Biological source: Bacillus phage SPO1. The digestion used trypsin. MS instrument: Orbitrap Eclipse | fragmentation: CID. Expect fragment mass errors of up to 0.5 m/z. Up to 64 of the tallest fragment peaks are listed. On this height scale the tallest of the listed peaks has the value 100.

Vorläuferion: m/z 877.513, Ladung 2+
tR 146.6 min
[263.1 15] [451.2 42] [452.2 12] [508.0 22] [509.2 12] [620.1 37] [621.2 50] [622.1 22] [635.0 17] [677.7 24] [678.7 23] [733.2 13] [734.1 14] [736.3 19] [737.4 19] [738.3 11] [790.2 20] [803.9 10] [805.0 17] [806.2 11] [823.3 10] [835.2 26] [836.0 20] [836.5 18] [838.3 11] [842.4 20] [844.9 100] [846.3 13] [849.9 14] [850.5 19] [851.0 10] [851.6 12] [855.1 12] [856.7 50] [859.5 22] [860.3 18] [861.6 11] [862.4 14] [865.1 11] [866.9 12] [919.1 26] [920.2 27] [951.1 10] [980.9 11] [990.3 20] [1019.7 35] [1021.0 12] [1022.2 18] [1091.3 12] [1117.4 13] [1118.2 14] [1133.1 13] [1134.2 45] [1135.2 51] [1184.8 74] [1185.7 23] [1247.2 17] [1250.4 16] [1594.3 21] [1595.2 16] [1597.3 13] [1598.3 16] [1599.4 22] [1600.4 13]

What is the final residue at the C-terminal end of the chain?
It is lysine (K).

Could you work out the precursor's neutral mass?
Neutral mass: 1753.011 Da; formula: (m/z − 1.00728) × 2.

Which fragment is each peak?
y1 at 451.2, y1 isotope at 452.2, y2 at 508.0, b3 at 620.1, y3 at 621.2, y3 isotope at 622.1, b4 at 733.2, y4 at 736.3, y5 at 835.2, b6 at 919.1, a7 at 990.3, y8 at 1134.2

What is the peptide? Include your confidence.
(tmtpro)-SIDIADVDIGK(tmtpro) (0.99)

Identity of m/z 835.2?
The ion y5 gives the peak at m/z 835.2; it corresponds to the last 5 residues (VDIGK), charge 1+.

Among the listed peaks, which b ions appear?
b3, b4 and b6.